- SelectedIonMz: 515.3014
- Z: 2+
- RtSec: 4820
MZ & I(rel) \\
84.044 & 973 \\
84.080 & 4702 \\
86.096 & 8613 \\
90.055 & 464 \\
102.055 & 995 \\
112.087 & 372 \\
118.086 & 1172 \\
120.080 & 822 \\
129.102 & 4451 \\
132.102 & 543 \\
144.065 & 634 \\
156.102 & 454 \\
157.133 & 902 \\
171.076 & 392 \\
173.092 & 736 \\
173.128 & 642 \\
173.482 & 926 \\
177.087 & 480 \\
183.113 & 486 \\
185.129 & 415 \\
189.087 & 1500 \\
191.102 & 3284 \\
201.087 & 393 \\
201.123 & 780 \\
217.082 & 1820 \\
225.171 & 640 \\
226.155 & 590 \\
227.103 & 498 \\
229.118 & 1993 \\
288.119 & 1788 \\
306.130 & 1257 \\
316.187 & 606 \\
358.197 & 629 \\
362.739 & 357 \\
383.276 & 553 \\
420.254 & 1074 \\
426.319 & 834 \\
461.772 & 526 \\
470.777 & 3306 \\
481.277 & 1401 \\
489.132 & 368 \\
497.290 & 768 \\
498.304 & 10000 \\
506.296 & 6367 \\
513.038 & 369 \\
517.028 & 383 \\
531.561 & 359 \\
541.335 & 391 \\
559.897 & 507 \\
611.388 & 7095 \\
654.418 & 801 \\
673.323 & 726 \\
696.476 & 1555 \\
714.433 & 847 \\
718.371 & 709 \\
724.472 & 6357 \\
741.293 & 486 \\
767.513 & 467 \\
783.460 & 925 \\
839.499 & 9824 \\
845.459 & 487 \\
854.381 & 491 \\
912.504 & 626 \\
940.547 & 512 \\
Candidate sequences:
- RLLDIIDTA: 0.99
Theoretical neutral mass: 1028.5866 Da
Mass error: +1.6 ppm
Explained intensity: 69%
Bond coverage: 6 of 8
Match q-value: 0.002
Measured neutral mass: 1028.588 Da
Order not shown by the fragments: R1-L3
Fragment assignments: 86.096 is immonium L/I, 90.055 is y1, 112.087 is immonium R-NH3, 173.092 is y2-H2O, 189.087 is internal DT-CO, 191.102 is y2, 201.123 is internal LD-CO, 217.082 is internal DT, 229.118 is internal LD, 288.119 is y3-H2O, 306.130 is y3, 362.739 is b6(2+), 383.276 is b3, 420.254 is b7(2+), 461.772 is b8-H2O(2+), 470.777 is b8(2+), 481.277 is b4-NH3, 498.304 is b4, 506.296 is precursor-H2O(2+), 611.388 is b5, 696.476 is a6, 724.472 is b6, 839.499 is b7, 940.547 is b8

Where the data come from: organism=Homo sapiens. Conditions of this sample: run type: fraction series; strain: SK-N-MC expressing HLA-A*02:01; material: cells; health: Ewing sarcoma; treatment: interferon gamma; dose: 100 IU/mL; time: 24 h; extract: HLA class I peptides (bb7.2 immunoprecipitation); fraction: 5. The samples were not digested with a protease. Data were collected with HCD fragmentation on Orbitrap Fusion.